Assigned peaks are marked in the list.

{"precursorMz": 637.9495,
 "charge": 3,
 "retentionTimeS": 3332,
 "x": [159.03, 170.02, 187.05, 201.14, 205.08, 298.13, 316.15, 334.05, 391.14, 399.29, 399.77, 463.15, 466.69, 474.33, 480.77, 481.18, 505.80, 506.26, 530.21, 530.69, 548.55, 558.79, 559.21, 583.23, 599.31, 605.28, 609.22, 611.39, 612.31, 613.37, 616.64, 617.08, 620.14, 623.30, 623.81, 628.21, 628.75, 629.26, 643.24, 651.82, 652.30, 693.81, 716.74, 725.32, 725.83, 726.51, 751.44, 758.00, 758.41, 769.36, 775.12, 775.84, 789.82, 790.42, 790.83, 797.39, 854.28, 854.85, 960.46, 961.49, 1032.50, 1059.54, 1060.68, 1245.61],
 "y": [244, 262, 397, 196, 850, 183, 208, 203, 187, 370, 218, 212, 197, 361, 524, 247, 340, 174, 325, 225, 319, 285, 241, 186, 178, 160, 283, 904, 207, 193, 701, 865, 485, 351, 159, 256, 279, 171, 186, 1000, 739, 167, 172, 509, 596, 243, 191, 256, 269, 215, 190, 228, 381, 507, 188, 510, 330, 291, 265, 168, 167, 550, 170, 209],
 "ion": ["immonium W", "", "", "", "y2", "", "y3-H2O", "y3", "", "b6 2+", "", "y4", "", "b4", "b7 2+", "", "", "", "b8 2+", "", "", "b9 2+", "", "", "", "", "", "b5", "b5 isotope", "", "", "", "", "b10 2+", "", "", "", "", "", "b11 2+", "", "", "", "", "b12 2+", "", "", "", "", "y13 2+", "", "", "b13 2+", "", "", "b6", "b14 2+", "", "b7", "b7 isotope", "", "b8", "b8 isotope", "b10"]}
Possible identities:
#1 RAFVHWYVGEGM(+15.99)EEGE (confidence 99%)
Mods: oxidation on M12
Theoretical neutral mass: 1910.8257 Da
Precursor mass error: +0.5 ppm
Explained intensity: 45%
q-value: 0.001
Precursor neutral mass: 1910.827 Da
Cleavage: one end was not made by the enzyme
Residues the ladder does not order: R1-F3, G15-E16

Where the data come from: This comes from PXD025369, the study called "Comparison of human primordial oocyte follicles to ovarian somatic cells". The sample was sourced from Homo sapiens. Experimental condition: clinical group: ovarian surgery patients. The enzyme used for digestion was trypsin. The spectra come from Orbitrap Eclipse, and fragmentation was by HCD. Fragments were measured at unit resolution, so match them within 0.5 m/z.